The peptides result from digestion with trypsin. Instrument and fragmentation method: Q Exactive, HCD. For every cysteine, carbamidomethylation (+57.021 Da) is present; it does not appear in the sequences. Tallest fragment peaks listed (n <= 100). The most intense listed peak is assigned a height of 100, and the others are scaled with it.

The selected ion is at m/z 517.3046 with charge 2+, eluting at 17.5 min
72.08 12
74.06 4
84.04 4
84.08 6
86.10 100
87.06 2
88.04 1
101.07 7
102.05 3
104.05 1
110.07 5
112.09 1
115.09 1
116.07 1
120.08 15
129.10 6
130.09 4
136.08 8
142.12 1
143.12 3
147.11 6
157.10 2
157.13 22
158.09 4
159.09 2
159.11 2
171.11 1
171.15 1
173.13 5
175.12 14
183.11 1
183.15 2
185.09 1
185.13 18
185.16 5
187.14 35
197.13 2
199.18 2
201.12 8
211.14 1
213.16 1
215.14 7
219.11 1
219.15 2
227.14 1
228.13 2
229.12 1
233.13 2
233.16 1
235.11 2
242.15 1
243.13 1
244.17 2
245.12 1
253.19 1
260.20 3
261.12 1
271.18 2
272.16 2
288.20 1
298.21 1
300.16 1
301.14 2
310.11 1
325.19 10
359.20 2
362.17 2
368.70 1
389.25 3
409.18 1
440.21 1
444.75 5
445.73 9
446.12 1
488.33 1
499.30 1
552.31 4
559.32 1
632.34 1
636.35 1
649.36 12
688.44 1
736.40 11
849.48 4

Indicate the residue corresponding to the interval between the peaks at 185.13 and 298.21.
A gap of 113.08 fits leucine or isoleucine (L/I), residue mass 113.08.

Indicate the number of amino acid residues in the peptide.
A total of 9 residues.

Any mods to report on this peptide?
Nope.

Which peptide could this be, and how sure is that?
LAISPYTLR
Confidence in the match: 99%

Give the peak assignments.
74.06 → immonium T
86.10 → immonium L/I
112.09 → immonium R-NH3
136.08 → immonium Y
157.10 → SP-CO internal
157.13 → a2
158.09 → y1-NH3
173.13 → IS-CO internal
175.12 → y1
183.11 → IS-H2O internal
185.09 → SP internal
185.13 → b2
187.14 → TL-CO internal
197.13 → TL-H2O internal
201.12 → IS internal
215.14 → TL internal
233.13 → PY-CO internal
261.12 → PY internal
271.18 → y2-NH3
272.16 → AIS internal
288.20 → y2
298.21 → b3
325.19 → y5++
362.17 → PYT internal
368.70 → y6++
389.25 → y3
552.31 → y4
632.34 → y5-NH3
649.36 → y5
736.40 → y6
849.48 → y7

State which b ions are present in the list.
b2 and b3.